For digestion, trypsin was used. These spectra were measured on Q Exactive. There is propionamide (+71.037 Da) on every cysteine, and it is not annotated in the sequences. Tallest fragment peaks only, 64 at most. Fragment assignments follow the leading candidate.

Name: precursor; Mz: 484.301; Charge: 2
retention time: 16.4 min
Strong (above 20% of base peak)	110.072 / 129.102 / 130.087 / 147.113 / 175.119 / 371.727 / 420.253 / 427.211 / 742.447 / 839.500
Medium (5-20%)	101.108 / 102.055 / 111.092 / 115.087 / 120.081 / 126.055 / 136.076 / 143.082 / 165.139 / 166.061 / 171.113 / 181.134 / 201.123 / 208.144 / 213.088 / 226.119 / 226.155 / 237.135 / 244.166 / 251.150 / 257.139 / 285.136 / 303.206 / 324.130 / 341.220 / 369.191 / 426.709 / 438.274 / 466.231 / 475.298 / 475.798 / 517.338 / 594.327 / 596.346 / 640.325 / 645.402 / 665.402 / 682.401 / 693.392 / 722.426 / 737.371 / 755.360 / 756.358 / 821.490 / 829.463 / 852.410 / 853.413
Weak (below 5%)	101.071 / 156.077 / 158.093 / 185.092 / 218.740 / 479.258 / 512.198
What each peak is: y(1) +K 147.113 | y(3) +GV 303.206 | y(5) +TL 517.338 | y(6) +Q 645.402 | y(7) +P 742.447 | y(7)++ 371.727 | y(8) +P 839.500 | y(8)++ 420.253 | b(2) +KP 226.155 | b(6) 665.402 | b(7) +G 722.426 | b(8) +V 821.490 | y(1)-H2O 129.102 | y(1)-NH3 130.087 | b(2)-H2O 208.144 | a(1) 101.108 | parent-H2O++ 475.298 | int. LG 171.113 | int. PQ 226.119 | int. PPQTLG 594.327 | int. PQTLGV 596.346 | Imm-Q 101.071 | parent-H2O++ isotope 475.798
First choice: KPPQTLGVK (99%)
Modifications: none
Formula: C44H78N12O12
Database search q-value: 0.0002